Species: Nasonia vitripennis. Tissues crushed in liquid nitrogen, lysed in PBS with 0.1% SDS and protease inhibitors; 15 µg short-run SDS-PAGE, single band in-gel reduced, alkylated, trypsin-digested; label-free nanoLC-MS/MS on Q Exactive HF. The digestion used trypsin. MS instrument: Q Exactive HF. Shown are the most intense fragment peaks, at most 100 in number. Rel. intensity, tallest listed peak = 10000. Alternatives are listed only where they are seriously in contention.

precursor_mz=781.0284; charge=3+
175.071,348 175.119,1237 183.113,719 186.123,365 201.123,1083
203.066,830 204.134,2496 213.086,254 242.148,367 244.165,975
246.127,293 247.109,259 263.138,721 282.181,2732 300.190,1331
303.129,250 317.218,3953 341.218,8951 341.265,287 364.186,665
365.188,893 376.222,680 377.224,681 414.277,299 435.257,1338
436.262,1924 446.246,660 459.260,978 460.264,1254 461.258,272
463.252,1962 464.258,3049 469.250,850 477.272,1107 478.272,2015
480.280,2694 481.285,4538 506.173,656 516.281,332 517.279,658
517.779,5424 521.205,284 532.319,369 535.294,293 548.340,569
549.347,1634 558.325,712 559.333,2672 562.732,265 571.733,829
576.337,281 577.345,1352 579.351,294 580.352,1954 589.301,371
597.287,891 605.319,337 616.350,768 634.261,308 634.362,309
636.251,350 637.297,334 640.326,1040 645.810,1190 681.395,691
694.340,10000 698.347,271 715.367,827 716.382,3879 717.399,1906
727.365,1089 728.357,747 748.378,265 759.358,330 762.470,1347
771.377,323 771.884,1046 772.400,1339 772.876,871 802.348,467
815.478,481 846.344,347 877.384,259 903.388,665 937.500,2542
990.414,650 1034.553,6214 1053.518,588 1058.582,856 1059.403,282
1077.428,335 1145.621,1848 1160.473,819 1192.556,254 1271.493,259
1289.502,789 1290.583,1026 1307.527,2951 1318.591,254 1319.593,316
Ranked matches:
  DSSDTKPDGSSTEPPISPSDPPK (0.99)
Theoretical neutral mass: 2340.0605 Da
Bond coverage: 12 of 22
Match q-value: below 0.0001
Species: Nasonia vitripennis
Stretches of unproven order: D1-S2, S3-T5, P7-D8, G9-S10, T12-E13, P15-I16, P18-D20, P22-K23
Explained peaks:
mz,ion
175.07,a_2
203.07,b_2
244.17,y_2
263.14,y_5-H2O²⁺
341.22,y_3
364.19,y_7²⁺
469.25,y_9²⁺
506.17,b_5
517.78,y_10²⁺
597.29,internal PISPSD
634.26,b_6
640.33,y_6
727.37,y_7
748.38,y_15²⁺
846.34,b_8
937.50,y_9
990.41,b_10
1034.55,y_10
1059.40,b_11-H2O
1077.43,b_11
1160.47,b_12-H2O
1289.50,b_13-H2O
1307.53,b_13